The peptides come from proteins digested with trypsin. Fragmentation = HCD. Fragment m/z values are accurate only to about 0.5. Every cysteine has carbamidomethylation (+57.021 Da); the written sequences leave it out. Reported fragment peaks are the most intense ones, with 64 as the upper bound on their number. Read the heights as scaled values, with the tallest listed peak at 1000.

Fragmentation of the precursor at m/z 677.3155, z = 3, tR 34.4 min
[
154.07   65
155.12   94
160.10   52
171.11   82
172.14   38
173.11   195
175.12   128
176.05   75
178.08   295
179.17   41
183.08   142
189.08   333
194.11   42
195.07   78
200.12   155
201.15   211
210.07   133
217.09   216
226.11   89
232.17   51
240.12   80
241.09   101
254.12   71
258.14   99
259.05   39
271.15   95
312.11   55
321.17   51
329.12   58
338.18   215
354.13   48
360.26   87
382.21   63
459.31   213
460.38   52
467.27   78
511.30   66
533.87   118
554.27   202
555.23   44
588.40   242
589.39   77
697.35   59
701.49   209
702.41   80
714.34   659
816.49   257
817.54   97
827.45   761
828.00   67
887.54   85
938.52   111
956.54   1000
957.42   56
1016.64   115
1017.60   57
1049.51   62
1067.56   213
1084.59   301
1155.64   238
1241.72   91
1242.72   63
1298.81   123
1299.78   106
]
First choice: SEEEEKGPQEADLEVQGR - 99%
PTMs: none | Molecular formula: C82H132N24O36 | Monoisotopic mass: 2028.9236 Da | Mass error: +0.5 ppm | Bonds covered: 12 of 17 | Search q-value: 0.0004 | Precursor neutral mass: 2028.925 Da
Fragment matches:
ion	m/z
y1	175.12
a2	189.08
b2	217.09
y2	232.17
y3	360.26
y4	459.31
y4 iso1	460.38
y5	588.40
y5 iso1	589.39
y6	701.49
y6 iso1	702.41
y13^2+ or b6-H2O	714.34
y7	816.49
y7 iso1	817.54
y8	887.54
y9	1016.64
y9 iso1	1017.60
y11	1241.72
y11 iso1	1242.72
y12	1298.81
y12 iso1	1299.78